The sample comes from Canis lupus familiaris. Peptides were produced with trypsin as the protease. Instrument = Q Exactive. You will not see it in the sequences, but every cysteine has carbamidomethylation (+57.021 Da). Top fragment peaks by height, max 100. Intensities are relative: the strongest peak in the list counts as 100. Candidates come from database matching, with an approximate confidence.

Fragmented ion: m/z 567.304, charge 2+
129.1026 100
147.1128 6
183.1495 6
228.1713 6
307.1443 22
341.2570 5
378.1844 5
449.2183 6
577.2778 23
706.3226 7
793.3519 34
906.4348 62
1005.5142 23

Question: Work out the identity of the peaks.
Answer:
147.1128 y(1) +K
307.1443 y(2) +C
378.1844 y(3) +A
449.2183 y(4) +A
577.2778 y(6) +GA
706.3226 y(7) +E
793.3519 y(8) +S
906.4348 y(9) +L
1005.5142 y(10) +V
228.1713 b(2) +KV
341.2570 b(3) +L
129.1026 y(1)-H2O

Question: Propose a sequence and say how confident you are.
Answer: KVLSEGAAACK
Conf.: confident

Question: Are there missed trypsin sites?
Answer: The sequence shows 1: after K1.

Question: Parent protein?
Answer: Gamma-interferon-inducible lysosomal thiol reductase (IFI30, A0A8C0S129), residues 35 to 45.

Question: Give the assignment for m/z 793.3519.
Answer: The ion observed at m/z 793.3519 is y(8). It represents the last 8 residues (SEGAAACK), charge 1+.

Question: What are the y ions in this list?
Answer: y1, y2, y3, y4, y6, y7, y8, y9 and y10.